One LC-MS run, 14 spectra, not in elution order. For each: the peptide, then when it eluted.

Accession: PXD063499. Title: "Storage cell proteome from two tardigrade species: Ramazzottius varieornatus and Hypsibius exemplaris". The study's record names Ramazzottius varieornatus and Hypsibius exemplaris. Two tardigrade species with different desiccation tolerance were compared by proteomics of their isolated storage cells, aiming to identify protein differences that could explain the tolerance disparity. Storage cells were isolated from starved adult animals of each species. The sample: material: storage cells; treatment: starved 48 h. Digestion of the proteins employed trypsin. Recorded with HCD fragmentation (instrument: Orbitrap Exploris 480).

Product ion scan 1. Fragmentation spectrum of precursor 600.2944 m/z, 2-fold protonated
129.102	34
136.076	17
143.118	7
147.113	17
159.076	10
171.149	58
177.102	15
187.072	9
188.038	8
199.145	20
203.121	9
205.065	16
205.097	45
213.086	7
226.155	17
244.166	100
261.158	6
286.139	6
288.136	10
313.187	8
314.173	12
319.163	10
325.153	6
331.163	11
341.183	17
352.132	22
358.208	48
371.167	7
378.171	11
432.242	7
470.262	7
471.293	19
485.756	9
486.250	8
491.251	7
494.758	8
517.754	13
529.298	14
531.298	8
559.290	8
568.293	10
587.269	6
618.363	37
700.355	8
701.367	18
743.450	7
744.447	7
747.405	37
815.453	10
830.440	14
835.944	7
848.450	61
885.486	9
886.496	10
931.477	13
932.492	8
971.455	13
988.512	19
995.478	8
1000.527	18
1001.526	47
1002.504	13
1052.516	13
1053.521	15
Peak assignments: y2 at 244.17, y7 at 848.45, y3 at 358.21, b2 at 205.10, y6 at 747.41, y5 at 618.36, y1-18 at 129.10, b3 at 352.13, y4 at 471.29, y9-64 at 988.51, y2-18 at 226.16, y1 at 147.11, y3-17 at 341.18, internal GM[Oxidation] at 205.07, a2 at 177.10, y9 iso1 at 1053.52, y7-18 at 830.44, y9-18^2 at 517.75, y9 at 1052.52, parent-64^2 at 568.29, b3-64 at 288.14, y8 at 995.48, internal TEFI at 491.25, internal FI at 261.16
Call: FGM[Oxidation]TEFINPK
Posterior probability: 99%
Retention time: 62.1 min

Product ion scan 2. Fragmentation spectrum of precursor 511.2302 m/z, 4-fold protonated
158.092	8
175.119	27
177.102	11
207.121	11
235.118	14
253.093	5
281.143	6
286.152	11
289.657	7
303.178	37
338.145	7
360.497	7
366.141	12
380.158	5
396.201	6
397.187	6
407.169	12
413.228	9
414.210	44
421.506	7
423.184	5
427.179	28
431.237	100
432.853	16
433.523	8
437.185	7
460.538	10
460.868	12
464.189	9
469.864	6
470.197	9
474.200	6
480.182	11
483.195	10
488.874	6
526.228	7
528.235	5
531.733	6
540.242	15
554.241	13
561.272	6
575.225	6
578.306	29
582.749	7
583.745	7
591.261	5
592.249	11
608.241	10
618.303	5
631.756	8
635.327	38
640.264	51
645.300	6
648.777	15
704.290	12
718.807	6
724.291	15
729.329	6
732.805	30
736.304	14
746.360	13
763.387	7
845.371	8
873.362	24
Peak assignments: y3 at 431.24, b11^2 at 640.26, y3-17 at 414.21, y5 at 635.33, y2 at 303.18, b13^2 at 732.81, y4 at 578.31, b11^3 at 427.18, y1 at 175.12, b7 at 873.36, b13-17^2 at 724.29, internal HP at 235.12, b6 at 736.30, y6-17 at 746.36, b9^2 at 554.24, internal PHGD at 407.17, b3 at 366.14, b12^2 at 704.29, b4 at 480.18, internal PHGDQG at 592.25, y2-17 at 286.15, b5 at 608.24, b12^3 iso1 at 470.20, y3-18 at 413.23, b11-17^2 at 631.76, a7 at 845.37, y1-17 at 158.09, b7^2 at 437.19, y4^2 at 289.66, y6 at 763.39, a3 at 338.15, b10^2 at 582.75, b13^3 at 488.87, y4-17^2 at 281.14, b12^3 at 469.86, y11-17^2 at 645.30, y5-17 at 618.30, internal DH at 253.09, y9-17^2 at 528.24
Call: [Acetyl]-ADHNQQHPHGDQGFQQR
Posterior probability: 99%
Retention time: 20.9 min

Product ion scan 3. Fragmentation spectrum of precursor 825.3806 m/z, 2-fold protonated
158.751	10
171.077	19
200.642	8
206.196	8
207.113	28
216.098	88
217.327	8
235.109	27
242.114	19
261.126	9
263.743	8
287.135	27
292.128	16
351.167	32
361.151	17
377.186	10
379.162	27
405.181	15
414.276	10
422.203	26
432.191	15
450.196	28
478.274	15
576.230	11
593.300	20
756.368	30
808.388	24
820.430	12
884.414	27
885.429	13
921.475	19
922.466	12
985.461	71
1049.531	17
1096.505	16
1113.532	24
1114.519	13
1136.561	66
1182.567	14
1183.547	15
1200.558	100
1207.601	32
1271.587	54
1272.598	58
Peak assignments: y10 at 1200.56, b3 at 216.10, y8 at 985.46, y10-64 at 1136.56, y11 iso1 at 1272.60, y11 at 1271.59, y11-64 at 1207.60, a4 at 351.17, y6 at 756.37, internal AY-28 at 207.11, b5 at 450.20, b4 at 379.16, internal AY at 235.11, y7 at 884.41, internal ASQ at 287.14, a5 at 422.20, y9 at 1113.53, y5 at 593.30, b4-18 at 361.15, y9-64 at 1049.53, internal QY at 292.13, y9-17 at 1096.51, y4 at 478.27, b5-18 at 432.19, y10-17 at 1183.55, y10-18 at 1182.57
Call: SGAYASQTQYDM[Oxidation]ALK
Posterior probability: 99%
Retention time: 51.8 min

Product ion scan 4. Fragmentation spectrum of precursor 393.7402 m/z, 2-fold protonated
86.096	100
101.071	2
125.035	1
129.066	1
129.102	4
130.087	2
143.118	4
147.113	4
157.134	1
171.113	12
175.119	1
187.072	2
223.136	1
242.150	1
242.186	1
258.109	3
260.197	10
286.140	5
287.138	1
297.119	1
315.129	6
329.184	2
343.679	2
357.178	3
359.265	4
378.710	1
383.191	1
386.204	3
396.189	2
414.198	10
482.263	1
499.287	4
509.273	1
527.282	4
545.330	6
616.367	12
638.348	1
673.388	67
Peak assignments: Imm-L/I at 86.10, y7 at 673.39, y6 at 616.37, b2 at 171.11, y2 at 260.20, y5 at 545.33, internal GAGE at 315.13, internal GEV at 286.14, y3 at 359.27, a2 at 143.12, y1 at 147.11, b6 at 527.28, a6 at 499.29, y1-18 at 129.10, internal AGEV at 357.18, internal AGE at 258.11, internal GE at 187.07, y1-17 at 130.09, internal GA-28 at 101.07, b3 at 242.15, b6-18 at 509.27, internal GA at 129.07, y2-18 at 242.19
Call: IGAGEVIK
Posterior probability: 99%
Retention time: 38.7 min

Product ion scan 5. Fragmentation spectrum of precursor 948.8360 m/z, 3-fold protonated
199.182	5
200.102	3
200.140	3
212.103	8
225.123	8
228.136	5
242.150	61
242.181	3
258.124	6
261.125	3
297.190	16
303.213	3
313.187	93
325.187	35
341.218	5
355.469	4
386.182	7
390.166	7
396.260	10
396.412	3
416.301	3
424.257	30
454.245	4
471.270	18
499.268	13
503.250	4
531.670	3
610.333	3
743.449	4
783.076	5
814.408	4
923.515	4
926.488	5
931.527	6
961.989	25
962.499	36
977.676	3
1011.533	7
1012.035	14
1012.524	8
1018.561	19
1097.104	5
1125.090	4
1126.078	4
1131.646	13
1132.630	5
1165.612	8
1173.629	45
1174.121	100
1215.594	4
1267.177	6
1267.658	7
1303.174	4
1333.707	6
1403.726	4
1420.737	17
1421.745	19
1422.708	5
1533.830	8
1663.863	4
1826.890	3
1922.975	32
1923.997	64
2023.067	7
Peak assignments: y23^2 iso1 at 1174.12, b3 at 313.19, b2 at 242.15, y23^2 at 1173.63, y18^2 iso1 at 962.50, internal PGGI at 325.19, y18 at 1922.98, internal PGGIV at 424.26, y18^2 at 961.99, y10 at 1018.56, y14 iso1 at 1421.75, a4 at 471.27, y14 at 1420.74, y19^2 iso1 at 1012.04, b4 at 499.27, y11 at 1131.65, internal PGG at 212.10, b2-17 at 225.12, y15 at 1533.83, b11-17 at 1165.61, y19^2 at 1011.53, internal QAW at 386.18, internal PYE at 390.17, y13 at 1333.71, internal AW at 258.12, y9 at 931.53, internal GGI at 228.14, y22^2 at 1125.09, y14-17 at 1403.73, internal PYEI at 503.25, y7 at 743.45, y3-17^2 at 200.14, y2 at 303.21, y3 at 416.30, internal PY at 261.13, internal QA at 200.10
Call: IQAWPGGIVPYEISSDISSTNAAALKR
Posterior probability: 99%
Retention time: 106.4 min

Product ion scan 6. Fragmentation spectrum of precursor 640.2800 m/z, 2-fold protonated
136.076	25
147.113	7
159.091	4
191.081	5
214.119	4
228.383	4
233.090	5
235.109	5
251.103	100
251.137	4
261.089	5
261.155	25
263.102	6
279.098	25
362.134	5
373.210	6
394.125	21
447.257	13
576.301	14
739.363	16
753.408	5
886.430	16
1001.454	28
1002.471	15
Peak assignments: a2 at 251.10, y8 at 1001.45, Imm-Y at 136.08, y2 at 261.16, b2 at 279.10, b3 at 394.13, y7 at 886.43, y6 at 739.36, y5 at 576.30, y4 at 447.26, y1 at 147.11, internal DF at 263.10, b2-18 at 261.09, internal DF-28 at 235.11, internal VN at 214.12
Call: DYDFYESVNK
Posterior probability: 99%
Retention time: 75.4 min

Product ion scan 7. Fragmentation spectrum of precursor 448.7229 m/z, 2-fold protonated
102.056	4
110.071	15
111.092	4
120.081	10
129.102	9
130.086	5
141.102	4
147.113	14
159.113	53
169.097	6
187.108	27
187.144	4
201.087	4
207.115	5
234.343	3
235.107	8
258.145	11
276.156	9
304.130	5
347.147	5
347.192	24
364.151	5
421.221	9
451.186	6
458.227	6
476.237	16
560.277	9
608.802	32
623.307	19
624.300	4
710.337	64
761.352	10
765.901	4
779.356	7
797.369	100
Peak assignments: y7 at 797.37, y6 at 710.34, a2 at 159.11, b2 at 187.11, y3 at 347.19, y5 at 623.31, y4 at 476.24, y1 at 147.11, y2-18 at 258.15, Imm-F at 120.08, y1-18 at 129.10, y2 at 276.16, internal SF at 235.11, y7-18 at 779.36, y4-18 at 458.23, internal SSFE at 451.19, b2-18 at 169.10, internal SFE at 364.15, internal SF-28 at 207.12, y1-17 at 130.09, internal EA at 201.09, Imm-E at 102.06
Call: VSSFEAEK
Posterior probability: 99%
Retention time: 27.8 min

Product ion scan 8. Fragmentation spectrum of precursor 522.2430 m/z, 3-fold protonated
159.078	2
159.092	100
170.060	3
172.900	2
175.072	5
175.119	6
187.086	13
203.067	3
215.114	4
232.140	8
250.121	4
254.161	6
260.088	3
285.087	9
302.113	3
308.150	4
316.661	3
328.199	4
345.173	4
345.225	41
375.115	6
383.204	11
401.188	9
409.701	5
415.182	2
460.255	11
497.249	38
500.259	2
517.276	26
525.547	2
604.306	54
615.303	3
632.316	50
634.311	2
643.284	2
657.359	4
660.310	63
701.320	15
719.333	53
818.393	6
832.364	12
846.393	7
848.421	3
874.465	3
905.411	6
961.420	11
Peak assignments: Imm-W at 159.09, b5 at 660.31, y6 at 604.31, y7 at 719.33, a5 at 632.32, y3 at 345.23, b4 at 497.25, y5 at 517.28, y7-18 at 701.32, b3 at 383.20, b7 at 961.42, y4 at 460.26, y2 at 232.14, b6 at 846.39, b2 at 254.16, a6 at 818.39, y1 at 175.12, y8 at 905.41, internal DSGD at 375.12, internal DS-28 at 175.07, y2-17 at 215.11, y3-17 at 328.20, internal DSG at 260.09, internal WD at 302.11, internal DS at 203.07, b5-17 at 643.28, b6-17^2 at 415.18
Call: RPENYWDSGDIGR
Posterior probability: 99%
Retention time: 56.6 min

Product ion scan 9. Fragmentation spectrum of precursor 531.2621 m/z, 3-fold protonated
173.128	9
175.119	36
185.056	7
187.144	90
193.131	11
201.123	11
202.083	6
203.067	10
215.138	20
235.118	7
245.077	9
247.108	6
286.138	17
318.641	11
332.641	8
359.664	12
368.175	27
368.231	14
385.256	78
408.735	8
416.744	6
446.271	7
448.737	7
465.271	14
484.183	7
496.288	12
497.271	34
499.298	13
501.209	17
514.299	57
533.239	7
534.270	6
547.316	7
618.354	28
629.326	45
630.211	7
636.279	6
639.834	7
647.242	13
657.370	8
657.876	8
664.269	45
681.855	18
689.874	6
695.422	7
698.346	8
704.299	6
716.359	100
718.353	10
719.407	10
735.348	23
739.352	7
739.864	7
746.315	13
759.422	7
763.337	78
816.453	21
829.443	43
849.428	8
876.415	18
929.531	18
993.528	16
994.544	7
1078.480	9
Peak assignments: y6 at 716.36, b6 at 763.34, y3 at 385.26, y4 at 514.30, y5 at 629.33, b5 at 664.27, y7 at 829.44, y1 at 175.12, y4-17 at 497.27, b7 at 876.42, y11^2 at 681.86, b4 at 501.21, y3-17 at 368.23, b5-17 at 647.24, b6-17 at 746.32, y4-18 at 496.29, y3^2 at 193.13, internal LS at 201.12, internal SD at 203.07, internal LS-28 at 173.13, internal DE at 245.08, b9 at 1078.48, y6-18 at 698.35, b5^2 at 332.64, b4-17 at 484.18, internal SD-18 at 185.06, internal DRYV at 534.27, a2 at 202.08
Call: NDDRYVLSDEPLR
Posterior probability: 99%
Retention time: 61.9 min

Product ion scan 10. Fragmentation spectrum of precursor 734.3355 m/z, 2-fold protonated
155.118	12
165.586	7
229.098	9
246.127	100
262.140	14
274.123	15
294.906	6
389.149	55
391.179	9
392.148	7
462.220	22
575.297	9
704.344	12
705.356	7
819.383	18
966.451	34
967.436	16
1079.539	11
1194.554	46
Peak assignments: a2 at 246.13, b3 at 389.15, y10 at 1194.55, y8 at 966.45, y4 at 462.22, y7 at 819.38, b2 at 274.12, y2 at 262.14, y6 at 704.34, y9 at 1079.54, y3 at 391.18, y5 at 575.30, internal FDE at 392.15
Call: C[Carbamidomethyl]LDLFDEIAEDK
Posterior probability: 99%
Retention time: 106.9 min

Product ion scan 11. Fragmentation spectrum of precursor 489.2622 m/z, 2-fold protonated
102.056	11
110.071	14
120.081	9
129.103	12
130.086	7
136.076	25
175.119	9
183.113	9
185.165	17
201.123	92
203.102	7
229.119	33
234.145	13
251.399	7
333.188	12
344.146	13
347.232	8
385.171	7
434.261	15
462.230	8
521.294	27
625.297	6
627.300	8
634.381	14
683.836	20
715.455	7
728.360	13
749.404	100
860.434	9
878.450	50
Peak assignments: y7 at 749.40, a2 at 201.12, y8 at 878.45, b2 at 229.12, y5 at 521.29, y4 at 434.26, y6 at 634.38, b3 at 344.15, y2 at 234.15, y1-18 at 129.10, Imm-E at 102.06, y8-18 at 860.43, y3 at 347.23, y1-17 at 130.09
Call: VEDLSSLSK
Posterior probability: 99%
Retention time: 49.8 min

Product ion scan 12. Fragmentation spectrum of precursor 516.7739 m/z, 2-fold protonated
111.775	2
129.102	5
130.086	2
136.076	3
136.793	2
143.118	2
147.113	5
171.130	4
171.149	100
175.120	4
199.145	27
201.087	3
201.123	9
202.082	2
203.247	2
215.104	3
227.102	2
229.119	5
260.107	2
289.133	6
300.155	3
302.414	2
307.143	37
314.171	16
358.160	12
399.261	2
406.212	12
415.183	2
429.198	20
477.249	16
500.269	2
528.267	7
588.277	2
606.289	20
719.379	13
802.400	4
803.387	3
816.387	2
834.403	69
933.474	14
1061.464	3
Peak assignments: a2 at 171.15, y7 at 834.40, y2 at 307.14, b2 at 199.15, internal DIEA at 429.20, y5 at 606.29, b3 at 314.17, y4 at 477.25, y8 at 933.47, y6 at 719.38, y3 at 406.21, internal DIE at 358.16, internal DI-28 at 201.12, y2-18 at 289.13, internal DI at 229.12, y1 at 147.11, y1-18 at 129.10, internal EA at 201.09, internal EAV at 300.16, internal VD at 215.10, internal VC[Carbamidomethyl] at 260.11, y5-18 at 588.28, y7-18 at 816.39, y1-17 at 130.09
Call: VVDIEAVC[Carbamidomethyl]K
Posterior probability: 99%
Retention time: 53.3 min

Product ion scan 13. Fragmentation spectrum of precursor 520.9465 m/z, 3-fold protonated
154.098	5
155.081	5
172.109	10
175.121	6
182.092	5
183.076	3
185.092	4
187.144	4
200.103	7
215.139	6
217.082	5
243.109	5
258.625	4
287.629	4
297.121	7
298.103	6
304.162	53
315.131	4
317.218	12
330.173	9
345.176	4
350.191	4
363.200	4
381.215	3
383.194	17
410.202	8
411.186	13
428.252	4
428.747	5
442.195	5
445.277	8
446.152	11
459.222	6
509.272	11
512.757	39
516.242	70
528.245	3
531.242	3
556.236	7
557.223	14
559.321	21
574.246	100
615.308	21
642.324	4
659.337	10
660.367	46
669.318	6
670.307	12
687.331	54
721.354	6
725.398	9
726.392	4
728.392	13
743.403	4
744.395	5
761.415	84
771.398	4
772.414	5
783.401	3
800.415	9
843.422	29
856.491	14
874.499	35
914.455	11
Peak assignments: b5 at 574.25, y7 at 761.42, b6 at 687.33, y6 at 660.37, y8 at 874.50, y5 at 559.32, y8-18 at 856.49, b5-17 at 557.22, b6-17 at 670.31, y3 at 317.22, internal SEND at 446.15, a6 at 659.34, b7 at 800.42, y4 at 445.28, b5-18 at 556.24, b6-18 at 669.32, internal LT at 215.14, b4 at 459.22, internal SE at 217.08, y7-17 at 744.40, internal NQ at 243.11, y8-18^2 at 428.75, b4-17 at 442.20, y4-17 at 428.25, internal LT-28 at 187.14, b5^2 at 287.63, b3 at 345.18, y7-18 at 743.40, y7^2 at 381.22
Call: KSENDILTTNQGLK
Posterior probability: 99%
Retention time: 44.2 min

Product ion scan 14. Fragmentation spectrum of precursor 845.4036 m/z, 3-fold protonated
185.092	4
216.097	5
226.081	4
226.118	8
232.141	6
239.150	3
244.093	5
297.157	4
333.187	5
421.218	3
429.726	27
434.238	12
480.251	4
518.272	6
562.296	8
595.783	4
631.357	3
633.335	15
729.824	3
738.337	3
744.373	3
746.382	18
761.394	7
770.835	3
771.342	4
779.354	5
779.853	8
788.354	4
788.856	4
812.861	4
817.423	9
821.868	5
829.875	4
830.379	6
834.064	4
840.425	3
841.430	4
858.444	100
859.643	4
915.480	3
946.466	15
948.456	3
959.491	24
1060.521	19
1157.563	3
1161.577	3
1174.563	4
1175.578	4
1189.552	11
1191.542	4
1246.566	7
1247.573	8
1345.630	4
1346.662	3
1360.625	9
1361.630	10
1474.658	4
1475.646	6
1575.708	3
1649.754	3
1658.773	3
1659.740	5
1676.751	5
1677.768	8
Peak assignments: y8 at 858.44, y8^2 at 429.73, y9 at 959.49, b9 at 1060.52, b6 at 746.38, y6 at 633.34, b8 at 946.47, y4 at 434.24, b10 at 1189.55, b12 iso1 at 1361.63, b7 at 817.42, b12 at 1360.63, y5 at 562.30, b14-17^2 at 779.85, b15 iso1 at 1677.77, b11 iso1 at 1247.57, internal PQ at 226.12, b11 at 1246.57, y7 at 761.39, b4 at 518.27, y2 at 232.14, b15-18^2 iso1 at 830.38, y3 at 333.19, b15 at 1676.75, b14-18^2 at 779.35, internal EN at 244.09, b15-17 at 1659.74, internal NT at 216.10, internal EN-18 at 226.08, b14^2 iso1 at 788.86, b13 at 1474.66, internal PQA at 297.16, b14^2 at 788.35, b15-18^2 at 829.88, y9^2 at 480.25, y8-17^2 at 421.22, y8-18 at 840.43, b5 at 631.36, b14 at 1575.71, y7-17 at 744.37, y11-17 at 1157.56, b2-17 at 239.15
Call: VRFDLDAENEGNNTTPQAQTTGR
Posterior probability: 99%
Retention time: 59.6 min